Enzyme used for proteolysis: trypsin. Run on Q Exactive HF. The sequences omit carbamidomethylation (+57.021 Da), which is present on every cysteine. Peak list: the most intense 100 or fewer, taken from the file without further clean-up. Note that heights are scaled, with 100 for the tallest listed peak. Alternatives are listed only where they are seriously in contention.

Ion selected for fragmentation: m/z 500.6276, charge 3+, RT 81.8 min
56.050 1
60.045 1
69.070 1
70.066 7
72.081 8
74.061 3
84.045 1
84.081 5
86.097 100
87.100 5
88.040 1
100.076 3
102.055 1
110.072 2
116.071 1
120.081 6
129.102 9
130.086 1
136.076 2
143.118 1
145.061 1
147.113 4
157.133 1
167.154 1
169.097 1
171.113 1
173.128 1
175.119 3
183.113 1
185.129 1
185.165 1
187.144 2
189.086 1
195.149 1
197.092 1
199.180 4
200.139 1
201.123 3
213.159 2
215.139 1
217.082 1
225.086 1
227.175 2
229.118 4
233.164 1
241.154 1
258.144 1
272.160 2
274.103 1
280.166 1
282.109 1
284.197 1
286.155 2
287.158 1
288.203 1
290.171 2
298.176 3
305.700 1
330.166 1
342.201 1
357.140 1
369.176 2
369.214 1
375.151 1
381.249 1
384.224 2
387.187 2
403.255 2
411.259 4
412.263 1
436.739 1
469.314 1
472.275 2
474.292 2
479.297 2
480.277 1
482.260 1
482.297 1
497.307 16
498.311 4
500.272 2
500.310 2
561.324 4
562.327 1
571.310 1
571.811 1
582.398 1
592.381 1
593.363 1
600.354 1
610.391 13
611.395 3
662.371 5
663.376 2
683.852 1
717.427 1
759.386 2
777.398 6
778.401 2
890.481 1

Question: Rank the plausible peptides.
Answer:
#1 KAPSILLDTSALE(+14.02)K (prob. 90%)

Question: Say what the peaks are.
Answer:
mz,ion
86.097,imm(L/I)
497.307,b5
610.391,b6
129.102,y1-H2O
70.066,imm(P)
777.398,y7
84.081,imm(K-NH3)
87.100,imm(L/I) isotope
662.371,y6
561.324,y5
147.113,y1
199.180,internal-IL-CO
498.311,b5 isotope
229.118,internal-LD
411.259,internal-PSIL
611.395,b6 isotope
201.123,internal-SI
74.061,y1^2
298.176,internal-PSI
290.171,y2
227.175,internal-IL
474.292,y4
778.401,y7 isotope
272.160,y2-H2O
403.255,y3
759.386,y7-H2O
384.224,b4
663.376,y6 isotope
479.297,b5-H2O
173.128,internal-SI-CO
480.277,b5-NH3
217.082,internal-DT
342.201,internal-LLD
130.086,y1-NH3
189.086,internal-TS
593.363,b6-NH3
200.139,b2
185.129,internal-AL
890.481,y8
582.398,a6
157.133,internal-AL-CO
436.739,y8-H2O^2
592.381,b6-H2O
183.113,b2-NH3
88.040,imm(D)
280.166,b3-NH3
375.151,internal-DTSA
330.166,internal-LDT
469.314,a5
369.214,internal-APSI
169.097,internal-AP
305.700,b6^2
562.327,y5 isotope
60.045,imm(S)
412.263,internal-PSIL isotope

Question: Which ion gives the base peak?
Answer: m/z 86.097: imm(L/I), the immonium ion of leucine or isoleucine.

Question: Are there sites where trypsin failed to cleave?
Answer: 1 missed, following K1.